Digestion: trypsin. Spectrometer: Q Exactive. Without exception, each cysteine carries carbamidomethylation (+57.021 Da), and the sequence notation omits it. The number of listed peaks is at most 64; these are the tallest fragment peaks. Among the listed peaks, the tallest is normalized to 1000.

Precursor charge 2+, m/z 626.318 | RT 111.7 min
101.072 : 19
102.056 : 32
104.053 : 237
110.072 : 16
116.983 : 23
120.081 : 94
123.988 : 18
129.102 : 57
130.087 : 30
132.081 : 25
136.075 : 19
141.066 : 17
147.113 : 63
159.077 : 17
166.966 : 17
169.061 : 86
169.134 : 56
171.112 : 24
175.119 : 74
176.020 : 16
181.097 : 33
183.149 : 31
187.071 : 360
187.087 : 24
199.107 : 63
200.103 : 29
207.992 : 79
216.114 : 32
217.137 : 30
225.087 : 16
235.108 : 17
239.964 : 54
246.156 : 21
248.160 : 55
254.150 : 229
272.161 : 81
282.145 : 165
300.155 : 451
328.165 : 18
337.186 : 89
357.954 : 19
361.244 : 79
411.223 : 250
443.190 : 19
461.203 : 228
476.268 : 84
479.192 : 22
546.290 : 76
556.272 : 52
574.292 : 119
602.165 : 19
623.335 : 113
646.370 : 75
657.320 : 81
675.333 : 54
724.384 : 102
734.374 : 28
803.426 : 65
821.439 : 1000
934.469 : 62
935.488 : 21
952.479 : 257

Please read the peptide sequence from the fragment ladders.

In neutral form, the 2+ precursor at m/z 626.318 has a mass of 1250.621 Da.

y-ion series, C-terminus onward, starting at 19.018 (water plus a proton):
y1 147.113: +128.095 = K
y2 248.160: +101.047 = T
y3 361.244: +113.084 = L/I
y4 476.268: +115.024 = D
y5 623.335: +147.067 = F
y6 724.384: +101.049 = T
y7 821.439: +97.055 = P
y8 952.479: +131.040 = M
From the final y ion to the whole peptide (MH+): 299.15 = possibly L/I + W

b series, N-terminal end first, starting from the mass of a proton (1.007):
b(n) 187.071: +186.064 = possibly W, or A + D, or E + G
b(n) 300.155: +113.084 = L/I

The steps fix {186.064}LMPTFDLTK, where a mass stands for residues that they leave open. Each L may be isoleucine.

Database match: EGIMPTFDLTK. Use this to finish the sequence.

Gap 186.064 -> EG (186.064)
The whole peptide comes to 1250.622 Da, against 1250.621 measured.

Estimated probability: 99%
Labelled peaks:
* 102.056 = a1
* 104.053 = imm(M)
* 120.081 = imm(F)
* 129.102 = y1-18
* 130.087 = y1-17
* 147.113 = y1
* 159.077 = a2
* 169.061 = b2-18
* 171.112 = int. GI
* 181.097 = int. PT-18
* 187.071 = b2
* 199.107 = int. PT
* 248.160 = y2
* 272.161 = a3
* 282.145 = b3-18
* 300.155 = b3
* 361.244 = y3
* 411.223 = y7(2+)
* 461.203 = int. PTFD
* 476.268 = y4
* 623.335 = y5
* 675.333 = int. PTFDLT
* 724.384 = y6
* 803.426 = y7-18
* 821.439 = y7
* 934.469 = y8-18
* 952.479 = y8